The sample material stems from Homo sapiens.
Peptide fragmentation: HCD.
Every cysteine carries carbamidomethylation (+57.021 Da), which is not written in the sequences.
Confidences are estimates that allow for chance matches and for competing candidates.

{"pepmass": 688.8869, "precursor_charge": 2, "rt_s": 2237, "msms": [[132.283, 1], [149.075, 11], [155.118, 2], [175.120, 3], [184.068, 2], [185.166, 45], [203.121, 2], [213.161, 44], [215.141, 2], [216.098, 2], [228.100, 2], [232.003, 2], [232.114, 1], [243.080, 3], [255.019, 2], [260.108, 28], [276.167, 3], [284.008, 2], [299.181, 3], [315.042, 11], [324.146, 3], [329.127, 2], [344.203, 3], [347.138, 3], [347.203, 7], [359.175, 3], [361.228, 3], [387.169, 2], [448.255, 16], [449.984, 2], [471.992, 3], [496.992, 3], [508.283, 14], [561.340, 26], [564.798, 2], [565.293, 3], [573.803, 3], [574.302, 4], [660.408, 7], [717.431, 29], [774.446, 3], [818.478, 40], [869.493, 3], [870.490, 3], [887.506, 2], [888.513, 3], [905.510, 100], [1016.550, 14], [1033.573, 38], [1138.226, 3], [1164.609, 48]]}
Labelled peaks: y9 905.510 | y11 1164.609 | a2 185.166 | b2 213.161 | y8 818.478 | y10 1033.573 | y7 717.431 | internal MQ 260.108 | y5 561.340 | y4 448.255 | y10-H2O^2 508.283 | y10-NH3 1016.550 | y6 660.408 | y3 347.203 | y11-NH3^2 574.302 | y1 175.120 | y2 276.167 | internal VMQ 359.175 | internal MQS 347.138 | y11-H2O^2 573.803 | b3 344.203 | internal QS 216.098 | internal LT 215.141 | y9-H2O 887.506 | internal MQS-H2O 329.127 | internal MQ-CO 232.114
Candidates, best first:
1. LVMQSTGVLTATR, 99%
Modifications: none; Chemical formula: C58H105N17O19S; Precursor error: +7.2 ppm; Matched intensity: 86%; Protein: Protein EVI2A (EVI2A, P22794); Location: 207-219; Neutral mass: 1375.759 Da